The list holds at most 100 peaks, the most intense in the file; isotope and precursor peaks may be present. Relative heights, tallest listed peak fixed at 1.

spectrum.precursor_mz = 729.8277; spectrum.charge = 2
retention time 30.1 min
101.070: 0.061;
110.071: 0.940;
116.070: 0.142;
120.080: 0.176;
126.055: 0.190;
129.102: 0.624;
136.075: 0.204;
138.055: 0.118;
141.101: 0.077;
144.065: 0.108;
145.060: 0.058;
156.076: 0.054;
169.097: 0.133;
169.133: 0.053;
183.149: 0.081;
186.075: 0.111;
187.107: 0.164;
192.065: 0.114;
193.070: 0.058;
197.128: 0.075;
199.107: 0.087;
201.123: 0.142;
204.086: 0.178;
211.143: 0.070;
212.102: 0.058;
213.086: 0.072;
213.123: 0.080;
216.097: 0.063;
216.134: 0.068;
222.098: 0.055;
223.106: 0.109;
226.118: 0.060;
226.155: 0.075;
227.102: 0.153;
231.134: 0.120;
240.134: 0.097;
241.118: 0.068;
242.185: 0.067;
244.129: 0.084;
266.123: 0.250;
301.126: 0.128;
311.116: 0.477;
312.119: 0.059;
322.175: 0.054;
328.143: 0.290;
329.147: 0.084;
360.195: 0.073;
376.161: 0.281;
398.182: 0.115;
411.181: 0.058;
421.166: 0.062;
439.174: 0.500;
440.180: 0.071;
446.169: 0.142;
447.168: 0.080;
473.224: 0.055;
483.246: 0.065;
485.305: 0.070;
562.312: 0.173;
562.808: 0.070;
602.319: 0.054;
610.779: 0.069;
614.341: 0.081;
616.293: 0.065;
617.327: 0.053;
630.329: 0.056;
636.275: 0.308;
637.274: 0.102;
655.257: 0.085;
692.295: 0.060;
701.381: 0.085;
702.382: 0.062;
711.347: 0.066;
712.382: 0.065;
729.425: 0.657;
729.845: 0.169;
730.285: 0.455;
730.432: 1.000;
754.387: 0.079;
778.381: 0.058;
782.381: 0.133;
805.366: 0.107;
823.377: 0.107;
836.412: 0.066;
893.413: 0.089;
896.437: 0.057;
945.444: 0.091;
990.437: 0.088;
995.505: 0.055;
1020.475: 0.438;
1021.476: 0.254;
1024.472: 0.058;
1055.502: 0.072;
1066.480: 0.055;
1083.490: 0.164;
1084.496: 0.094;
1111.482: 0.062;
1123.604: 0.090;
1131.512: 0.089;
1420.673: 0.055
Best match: [Acetyl]-MHQPSSLPYHYG - 90%
PTMs: acetylation on the N-terminus
Precursor mass error: +0.7 ppm
Backbone bonds with an ion: 5 of 11
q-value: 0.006
Precursor neutral mass: 1457.641 Da
Labelled peaks: 101.07: imm Q | 110.07: imm H | 136.08: imm Y | 311.12: b2 | 312.12: b2 isotope | 376.16: y3 | 398.18: int PYH | 411.18: a3 | 421.17: b3-H2O | 439.17: b3 | 440.18: b3 isotope | 610.78: b10 2+ | 636.28: y5 | 637.27: y5 isotope | 805.37: b7-H2O | 823.38: b7 | 1020.48: y9 | 1021.48: y9 isotope | 1055.50: a9 | 1083.49: b9 | 1084.50: b9 isotope | 1131.51: y10-NH3

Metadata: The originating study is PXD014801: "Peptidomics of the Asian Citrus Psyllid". The material is from Diaphorina citri. Peptides extracted with phenol, chloroform/methanol or TCA/acetone methods, separated by centrifugal ultrafiltration, desalted, and analysed by high-resolution LC-MS/MS on an Orbitrap Fusion Lumos. Measurement was carried out with no protease digestion. Instrument of acquisition: Orbitrap Fusion Lumos.